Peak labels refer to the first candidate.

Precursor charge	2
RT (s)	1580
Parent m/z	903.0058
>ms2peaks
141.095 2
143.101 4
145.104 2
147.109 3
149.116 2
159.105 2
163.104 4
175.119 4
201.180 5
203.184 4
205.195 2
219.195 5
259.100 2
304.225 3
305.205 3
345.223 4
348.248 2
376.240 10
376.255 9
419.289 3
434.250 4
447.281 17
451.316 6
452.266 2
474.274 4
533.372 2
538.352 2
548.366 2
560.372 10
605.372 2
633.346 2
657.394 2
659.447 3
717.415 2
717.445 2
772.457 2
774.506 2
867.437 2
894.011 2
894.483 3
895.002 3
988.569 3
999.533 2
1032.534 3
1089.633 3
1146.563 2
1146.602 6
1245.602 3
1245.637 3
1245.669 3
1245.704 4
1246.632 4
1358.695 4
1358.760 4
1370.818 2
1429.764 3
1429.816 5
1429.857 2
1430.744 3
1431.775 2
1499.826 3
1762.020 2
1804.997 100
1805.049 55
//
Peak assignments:
175.119 y1
345.223 y3
474.274 y4
1032.534 y9
1146.563 y10
1245.637 y11
1429.764 y13
376.255 b1
447.281 b2
560.372 b3
659.447 b4
988.569 b7
1089.633 b8
348.248 a1
419.289 a2
894.011 prec-H2O++
894.483 prec-NH3++
Top candidate: [iTRAQ8plex]-AAIVNSQTLEEVAR
Confidence: 0.99
Calculated monoisotopic mass: 1803.9997 Da
Mass error: -1.5 ppm
Intensity explained: 20%
Backbone bonds with an ion: 10 of 13
Residues whose order the peaks leave open: S6-Q7, L9-E10, V12-A13

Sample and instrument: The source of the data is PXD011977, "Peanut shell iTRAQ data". The sample was sourced from Arachis hypogaea. Recorded for this sample: run type: fraction series; material: shell; extract: high-pH reversed-phase peptide fraction; itraq channels: mixed treatment conditions. Enzymatic digestion was performed using trypsin. Spectra were acquired on TripleTOF 5600.